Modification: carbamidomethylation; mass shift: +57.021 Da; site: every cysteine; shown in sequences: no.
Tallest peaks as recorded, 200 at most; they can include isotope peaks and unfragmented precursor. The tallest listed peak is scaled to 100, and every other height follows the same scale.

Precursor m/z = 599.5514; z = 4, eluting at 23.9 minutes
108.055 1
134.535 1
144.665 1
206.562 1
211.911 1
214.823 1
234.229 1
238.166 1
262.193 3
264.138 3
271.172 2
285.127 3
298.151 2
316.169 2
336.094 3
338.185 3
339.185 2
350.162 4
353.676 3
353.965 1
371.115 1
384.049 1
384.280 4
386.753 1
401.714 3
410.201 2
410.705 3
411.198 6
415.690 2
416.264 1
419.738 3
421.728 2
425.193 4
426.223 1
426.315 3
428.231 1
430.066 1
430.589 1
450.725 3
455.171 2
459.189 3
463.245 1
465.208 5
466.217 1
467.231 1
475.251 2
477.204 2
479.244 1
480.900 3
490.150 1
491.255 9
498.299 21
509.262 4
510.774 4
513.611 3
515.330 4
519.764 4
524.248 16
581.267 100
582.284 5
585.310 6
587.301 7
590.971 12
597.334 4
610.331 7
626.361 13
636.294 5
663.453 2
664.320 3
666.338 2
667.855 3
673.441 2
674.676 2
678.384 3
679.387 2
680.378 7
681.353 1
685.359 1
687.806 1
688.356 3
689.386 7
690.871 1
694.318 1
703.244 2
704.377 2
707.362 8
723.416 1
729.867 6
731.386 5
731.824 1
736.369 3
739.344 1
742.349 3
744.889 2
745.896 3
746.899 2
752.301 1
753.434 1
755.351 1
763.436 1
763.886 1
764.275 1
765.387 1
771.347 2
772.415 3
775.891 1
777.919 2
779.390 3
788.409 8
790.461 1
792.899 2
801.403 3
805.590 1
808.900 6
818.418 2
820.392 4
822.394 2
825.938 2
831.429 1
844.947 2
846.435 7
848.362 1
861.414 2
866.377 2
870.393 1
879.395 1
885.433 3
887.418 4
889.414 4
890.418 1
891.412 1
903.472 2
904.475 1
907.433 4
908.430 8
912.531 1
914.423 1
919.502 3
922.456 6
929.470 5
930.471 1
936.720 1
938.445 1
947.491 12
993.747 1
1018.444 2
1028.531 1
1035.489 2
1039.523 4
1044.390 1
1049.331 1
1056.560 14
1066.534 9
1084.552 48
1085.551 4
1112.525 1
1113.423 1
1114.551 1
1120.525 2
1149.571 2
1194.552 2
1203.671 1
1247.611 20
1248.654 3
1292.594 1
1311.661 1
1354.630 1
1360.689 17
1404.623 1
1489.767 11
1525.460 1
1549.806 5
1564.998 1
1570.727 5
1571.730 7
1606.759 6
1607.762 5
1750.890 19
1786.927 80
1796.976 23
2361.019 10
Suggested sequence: RLIDQYGTHYLQSGS[Dehydrated]LGGEYR [0.60]; else RLIDQYGTHYLQS[Dehydrated]GSLGGEYR [0.25]
The peaks do not settle the modification site.
Source protein: Complement component C7 (C7, P10643)
Neutral mass: 2394.176 Da
Peak assignments (top candidate):
| m/z | ion |
|---|---|
| 338.185 | y2 |
| 410.705 | y8++ |
| 467.231 | y3 |
| 498.299 | b4 |
| 524.248 | y4 |
| 581.267 | y5 |
| 626.361 | b5 |
| 736.369 | b12-NH3++ |
| 744.889 | b12++ |
| 779.390 | b13-H2O++ |
| 788.409 | b13++ |
| 820.392 | y8 |
| 846.435 | b7 |
| 885.433 | y16++ |
| 889.414 | y9-H2O |
| 890.418 | y9-H2O 13C |
| 907.433 | y9 |
| 919.502 | a8 |
| 929.470 | b8-H2O |
| 930.471 | b8-H2O 13C |
| 947.491 | b8 |
| 1018.444 | y10-NH3 |
| 1035.489 | y10 |
| 1056.560 | a9 |
| 1066.534 | b9-H2O |
| 1084.552 | b9 |
| 1085.551 | b9 13C |
| 1247.611 | b10 |
| 1360.689 | b11 |
| 1606.759 | y15 |
| 1607.762 | y15 13C |

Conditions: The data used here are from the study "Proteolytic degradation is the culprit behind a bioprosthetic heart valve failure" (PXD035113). The sample originates from Homo sapiens. Peptides were produced with trypsin as the protease. Note that the instrument was maXis.